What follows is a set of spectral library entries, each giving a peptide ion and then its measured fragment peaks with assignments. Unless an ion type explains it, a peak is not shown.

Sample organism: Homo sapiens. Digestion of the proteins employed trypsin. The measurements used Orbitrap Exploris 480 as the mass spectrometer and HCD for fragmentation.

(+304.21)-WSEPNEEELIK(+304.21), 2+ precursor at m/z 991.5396
159.0917 4.5 (Imm-W)
212.1029 13.7 (internal PN)
244.0927 4.5 (internal NE)
259.0926 4.7 (internal EE)
305.2144 51.6 (whole tag)
341.1452 17.0 (internal EPN)
373.1352 4.4 (internal NEE)
451.3197 100.0 (y1)
463.2987 47.1 (a1)
470.1873 14.3 (internal EPNE)
491.2935 59.0 (b1)
550.3304 5.6 (a2)
560.3150 5.7 (b2-H2O)
564.4039 42.1 (y2)
578.3256 36.8 (b2)
599.2304 20.1 (internal PNEEE)
677.4879 23.0 (y3)
679.3736 31.8 (a3)
689.3580 11.7 (b3-H2O)
707.3683 82.7 (b3)
712.3144 18.2 (internal PNEEEL)
806.5305 16.6 (y4)
918.4655 10.2 (b5)
935.5714 8.2 (y5)
1019.5092 4.1 (a6)
1047.4996 9.4 (b6)
1064.6160 4.4 (y6)
1176.5483 14.6 (b7)
1275.7119 26.6 (y8)
1277.5957 4.0 (a8)
1305.5917 22.6 (b8)
1418.6760 11.6 (b9)
1491.7858 3.7 (y10)
1492.7904 4.2 (y10 iso1)
1531.7655 6.8 (b10)
How sure: secure, 99%

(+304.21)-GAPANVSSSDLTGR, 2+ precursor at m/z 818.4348
112.0869 8.3 (Imm-R-NH3)
158.0923 11.4 (y1-NH3)
169.0970 4.3 (internal AP)
175.1189 33.9 (y1)
215.1138 6.1 (y2-NH3)
232.1403 8.0 (y2)
283.1401 18.6 (internal PAN)
305.2143 8.1 (whole tag)
316.1620 8.5 (y3-NH3)
333.1883 8.9 (y3)
362.2359 42.6 (b1)
377.1307 3.8 (internal SSSD)
382.2082 7.4 (internal PANV)
405.2781 29.2 (a2)
433.2730 53.0 (b2)
446.2721 100.0 (y4)
469.2404 4.5 (internal PANVS)
544.2706 5.6 (y5-NH3)
561.2988 5.9 (y5)
573.3685 3.9 (a4)
601.3633 11.4 (b4)
648.3323 7.0 (y6)
715.4061 30.4 (b5)
735.3641 8.5 (y7)
809.4301 4.5 (parent-H2O++)
814.4738 12.4 (b6)
822.3952 16.3 (y8)
901.5057 5.1 (b7)
921.4630 9.5 (y9)
1018.4771 6.4 (y10-NH3)
1035.5029 11.2 (y10)
1106.5442 5.5 (y11)
1185.5829 4.6 (y12-H2O)
1186.5735 7.7 (y12-NH3)
1190.5968 10.7 (b10)
1203.5968 56.1 (y12)
1274.6350 11.8 (y13)
How sure: secure, 99%

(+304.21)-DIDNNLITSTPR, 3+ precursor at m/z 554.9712
112.0869 4.9 (Imm-R-NH3)
158.0923 7.9 (y1-NH3)
175.1189 21.6 (y1)
187.1438 3.5 (internal IT-CO)
215.1390 5.7 (internal IT)
229.0934 5.5 (internal NN)
230.0774 4.8 (internal DN)
255.1452 49.6 (y2-NH3)
272.1717 15.8 (y2)
305.2143 11.5 (whole tag)
356.1930 5.1 (y3-NH3)
373.2194 5.6 (y3)
420.2414 68.4 (b1)
460.2514 20.0 (y4)
505.3307 5.7 (a2)
533.3256 45.0 (b2)
543.2884 5.8 (y5-H2O)
561.2991 100.0 (y5)
648.3524 54.6 (b3)
656.3729 5.0 (y6-H2O)
674.3832 78.3 (y6)
734.3998 6.7 (a4)
762.3953 53.7 (b4)
787.4671 9.8 (y7)
848.4435 14.3 (a5)
859.4112 8.3 (b5-NH3)
876.4382 52.0 (b5)
989.5229 5.4 (b6)
How sure: secure, 99%

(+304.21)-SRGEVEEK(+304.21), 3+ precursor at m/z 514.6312
112.0870 20.0 (Imm-R-NH3)
305.2146 63.5 (whole tag)
367.7096 30.7 (b4++)
451.3203 100.0 (y1)
481.7656 21.2 (b6++)
531.3209 21.6 (b2-NH3)
546.2877 19.6 (b7++)
562.3513 22.5 (y2-H2O)
580.3619 74.8 (y2)
588.3431 40.8 (b3-NH3)
709.4057 41.8 (y3)
717.3858 93.1 (b4-NH3)
816.4534 22.9 (b5-NH3)
962.5212 19.7 (b6)
1063.5745 22.8 (a7)
1091.5669 24.0 (b7)
How sure: secure, 98%

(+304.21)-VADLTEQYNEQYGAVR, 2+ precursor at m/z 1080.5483
136.0756 21.1 (Imm-Y)
158.0922 10.8 (y1-NH3)
175.1188 84.5 (y1)
244.0928 9.4 (internal NE)
257.1606 11.0 (y2-NH3)
258.1086 8.7 (internal EQ)
274.1874 7.8 (y2)
292.1285 12.7 (internal QY)
305.2141 63.9 (whole tag)
345.2240 8.0 (y3)
376.2876 76.2 (a1)
402.2454 20.1 (y4)
404.2824 97.2 (b1)
407.1558 8.0 (internal YNE)
475.3196 28.3 (b2)
535.2135 8.0 (internal EQYN)
548.2816 7.6 (y5-NH3)
565.3088 15.7 (y5)
590.3463 100.0 (b3)
676.3416 8.2 (y6-NH3)
693.3676 43.3 (y6)
703.4301 29.2 (b4)
804.4781 20.4 (b5)
822.4102 9.1 (y7)
919.4269 8.4 (y8-NH3)
933.5209 17.3 (b6)
936.4545 11.8 (y8)
1061.5807 14.0 (b7)
1062.5815 16.9 (b7 iso1)
1099.5166 11.4 (y9)
1227.5751 20.8 (y10)
1356.6152 9.2 (y11)
1457.6656 11.6 (y12)
1570.7513 24.8 (y13)
How sure: secure, 99%

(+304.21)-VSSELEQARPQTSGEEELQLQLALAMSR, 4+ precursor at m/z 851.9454
158.0923 10.5 (y1-NH3)
175.1188 100.0 (y1)
305.2144 18.7 (whole tag)
404.2820 12.0 (b1)
464.2278 16.7 (y4)
577.3128 15.1 (y5)
648.3492 31.3 (y6)
652.8596 17.7 (b9++)
707.3881 13.0 (b4)
761.4335 31.6 (y7)
889.4912 25.6 (y8)
952.4901 18.5 (b15++)
1002.5765 20.1 (y9)
1017.0095 23.9 (b16++)
1081.5297 51.7 (b17++)
1138.0726 10.1 (b18++)
How sure: secure, 99%